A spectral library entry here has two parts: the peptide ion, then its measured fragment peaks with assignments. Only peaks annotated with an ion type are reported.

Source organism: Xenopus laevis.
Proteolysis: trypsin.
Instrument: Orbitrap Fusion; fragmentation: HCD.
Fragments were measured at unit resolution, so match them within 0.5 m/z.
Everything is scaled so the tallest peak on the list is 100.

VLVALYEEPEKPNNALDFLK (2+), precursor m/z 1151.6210
136.1:38 (imm. Y)
147.1:41 (y1)
213.1:91 (b2)
260.3:25 (y2)
284.1:48 (a3)
312.1:53 (b3)
355.1:39 (a4)
383.1:63 (b4)
407.2:35 (y3)
693.3:21 (y12++)
788.3:26 (b7)
917.4:27 (b8)
948.7:38 (b17++)
996.3:36 (y17++ or b9-H2O)
1031.4:100 (y9)
1032.5:47 (y9 isotope)
1045.5:38 (y18++)
1142.4:48 (precursor-H2O++)
1385.6:96 (y12)
1386.6:68 (y12 isotope)
1514.7:23 (y13)
1643.7:20 (y14)
Probability correct: 0.99

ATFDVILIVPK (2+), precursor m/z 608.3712
145.1:48 (a2)
147.0:22 (y1)
173.0:40 (b2)
244.1:100 (y2)
326.2:14 (y3-NH3)
343.1:41 (y3)
435.1:25 (b4)
439.3:26 (y4-NH3)
456.1:13 (y4)
569.3:38 (y5)
570.3:15 (y5 isotope)
682.4:44 (y6)
781.5:19 (y7)
782.5:11 (y7 isotope)
896.4:32 (y8)
954.5:4 (b9-H2O)
1043.4:19 (y9)
Probability correct: 0.99